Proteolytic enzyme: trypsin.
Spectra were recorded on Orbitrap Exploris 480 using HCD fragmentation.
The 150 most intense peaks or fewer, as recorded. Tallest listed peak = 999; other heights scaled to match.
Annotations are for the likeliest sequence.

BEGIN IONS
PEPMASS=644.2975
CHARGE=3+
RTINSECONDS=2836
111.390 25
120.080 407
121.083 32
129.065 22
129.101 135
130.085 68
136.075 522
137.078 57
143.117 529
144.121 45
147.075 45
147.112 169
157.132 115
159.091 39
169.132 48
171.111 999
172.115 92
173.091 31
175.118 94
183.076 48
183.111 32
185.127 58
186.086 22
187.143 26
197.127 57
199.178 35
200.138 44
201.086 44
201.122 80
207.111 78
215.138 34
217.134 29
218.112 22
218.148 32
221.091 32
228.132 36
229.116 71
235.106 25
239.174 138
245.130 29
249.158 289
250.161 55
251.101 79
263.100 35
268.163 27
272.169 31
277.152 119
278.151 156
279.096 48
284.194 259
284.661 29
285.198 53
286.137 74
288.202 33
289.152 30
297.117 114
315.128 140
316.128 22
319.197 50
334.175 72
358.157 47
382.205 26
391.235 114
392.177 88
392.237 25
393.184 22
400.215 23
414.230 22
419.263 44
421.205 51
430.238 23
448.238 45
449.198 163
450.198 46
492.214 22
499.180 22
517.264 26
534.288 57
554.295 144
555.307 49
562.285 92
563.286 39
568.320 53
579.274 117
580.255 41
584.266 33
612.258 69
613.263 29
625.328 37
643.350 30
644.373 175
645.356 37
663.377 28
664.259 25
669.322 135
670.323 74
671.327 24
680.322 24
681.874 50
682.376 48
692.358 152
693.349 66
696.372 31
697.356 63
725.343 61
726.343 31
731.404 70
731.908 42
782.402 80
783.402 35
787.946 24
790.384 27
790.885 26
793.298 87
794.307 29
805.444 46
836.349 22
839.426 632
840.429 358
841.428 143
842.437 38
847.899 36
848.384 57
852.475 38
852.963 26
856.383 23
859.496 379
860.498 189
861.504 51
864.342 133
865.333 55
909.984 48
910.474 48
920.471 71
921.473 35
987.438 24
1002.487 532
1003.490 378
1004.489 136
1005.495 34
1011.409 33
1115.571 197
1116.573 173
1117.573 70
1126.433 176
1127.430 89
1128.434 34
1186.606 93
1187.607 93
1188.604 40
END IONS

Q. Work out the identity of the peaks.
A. 120.080: F immonium, 121.083: F immonium 13C, 129.101: y1-H2O, 130.085: y1-NH3, 136.075: Y immonium, 137.078: Y immonium 13C, 147.112: y1, 200.138: y2-H2O, 201.122: y2-NH3, 218.148: y2, 251.101: a2, 279.096: b2, 319.197: y3, 448.238: y4, 492.214: b4, 579.274: y5, 664.259: b6, 692.358: y6, 793.298: b7, 794.307: b7 13C, 805.444: y7, 836.349: a8, 864.342: b8, 920.471: y8, 921.473: y8 13C, 1011.409: b9, 1126.433: b10, 1127.430: b10 13C, 1128.434: b10 13C2

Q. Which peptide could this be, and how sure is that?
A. DYGRGDEAFDIIMETAK
Reliability: very high
Other possibilities: none

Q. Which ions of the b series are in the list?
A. b2, b4, b6, b7, b8, b9 and b10.

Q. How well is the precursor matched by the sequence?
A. A theoretical m/z of 644.2999 puts the error at -3.7 ppm.

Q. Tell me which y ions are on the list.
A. y1, y2, y3, y4, y5, y6, y7 and y8.